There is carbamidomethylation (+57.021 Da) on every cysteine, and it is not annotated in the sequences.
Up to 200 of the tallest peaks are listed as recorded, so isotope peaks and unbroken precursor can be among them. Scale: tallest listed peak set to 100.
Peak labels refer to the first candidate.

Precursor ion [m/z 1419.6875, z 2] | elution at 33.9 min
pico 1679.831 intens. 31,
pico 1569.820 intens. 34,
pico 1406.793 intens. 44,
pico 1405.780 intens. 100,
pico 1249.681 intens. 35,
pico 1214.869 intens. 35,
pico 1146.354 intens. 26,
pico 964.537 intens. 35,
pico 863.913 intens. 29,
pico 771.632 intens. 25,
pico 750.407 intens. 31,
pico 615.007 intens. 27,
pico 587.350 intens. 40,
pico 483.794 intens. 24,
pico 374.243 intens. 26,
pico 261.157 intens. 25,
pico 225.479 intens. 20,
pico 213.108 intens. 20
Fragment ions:
- y2, 261.16
- y3, 374.24
- y5, 587.35
- y6, 750.41
- y8, 964.54
- y11, 1249.68
- y13, 1405.78
- y13 isotope, 1406.79
Likeliest peptide: VGTMGNLSDM[+15.9949]FTYGVGIDTLYNVINK
Confidence: 0.45
Lower-ranked matches: VGTM[+15.9949]GNLSDMFTYGVGIDTLYNVINK (0.45)

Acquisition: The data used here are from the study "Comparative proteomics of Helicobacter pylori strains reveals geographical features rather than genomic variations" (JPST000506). Recorded for this sample: organism: Helicobacter pylori. Protease used: trypsin.